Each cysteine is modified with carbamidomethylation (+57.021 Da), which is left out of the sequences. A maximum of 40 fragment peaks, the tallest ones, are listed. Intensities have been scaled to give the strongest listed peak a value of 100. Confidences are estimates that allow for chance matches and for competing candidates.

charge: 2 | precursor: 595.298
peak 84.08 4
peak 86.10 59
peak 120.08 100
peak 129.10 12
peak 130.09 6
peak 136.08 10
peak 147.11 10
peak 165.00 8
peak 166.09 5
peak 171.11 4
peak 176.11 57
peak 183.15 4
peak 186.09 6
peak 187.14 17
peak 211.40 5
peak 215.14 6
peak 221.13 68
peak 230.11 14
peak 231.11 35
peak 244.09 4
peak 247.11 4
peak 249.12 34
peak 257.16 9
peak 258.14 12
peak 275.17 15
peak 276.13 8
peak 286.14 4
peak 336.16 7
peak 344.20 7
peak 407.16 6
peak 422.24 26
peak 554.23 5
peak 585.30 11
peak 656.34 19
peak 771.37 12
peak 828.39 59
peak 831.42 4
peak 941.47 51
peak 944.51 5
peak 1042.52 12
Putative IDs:
1) FTLGN[+0.9840]AYFQK (confidence 0.99)
Mods: deamidation on N5
Calculated monoisotopic mass: 1188.5815 Da
Intensity explained: 84%
Cleavages seen: 9 of 9
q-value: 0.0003
Protein: Sll0837 protein (sll0837, P73762)
Protein's organism: Synechocystis sp.
Neutral mass: 1188.581 Da
Assigned peaks:
immonium K-NH3 84.08
immonium L/I 86.10
immonium F 120.08
y1-H2O 129.10
y1-NH3 130.09
immonium Y 136.08
y1 147.11
int. LG 171.11
int. TL-CO 187.14
int. TL 215.14
a2 221.13
b2-H2O 231.11
int. GN[+0.9840]A 244.09
b2 249.12
y2-H2O 257.16
y2-NH3 258.14
y2 275.17
int. FQ 276.13
int. LGN[+0.9840] 286.14
b3-H2O 344.20
int. GN[+0.9840]AY 407.16
y3 422.24
y4 585.30
y5 656.34
y6 771.37
y7 828.39
y8 941.47
y9 1042.52

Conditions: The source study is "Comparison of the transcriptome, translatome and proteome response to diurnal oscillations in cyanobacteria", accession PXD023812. Sampled organism(s): Synechocystis sp. PCC 6803 substr. GT-I. Sample details: strain: PCC 6803 substrain GT-I; material: cells; medium: BG-11; setting: turbidostat photobioreactor, artificial day-night light regime, 7% CO2. The protease used was trypsin. MS instrument: Q Exactive HF | fragmentation: HCD.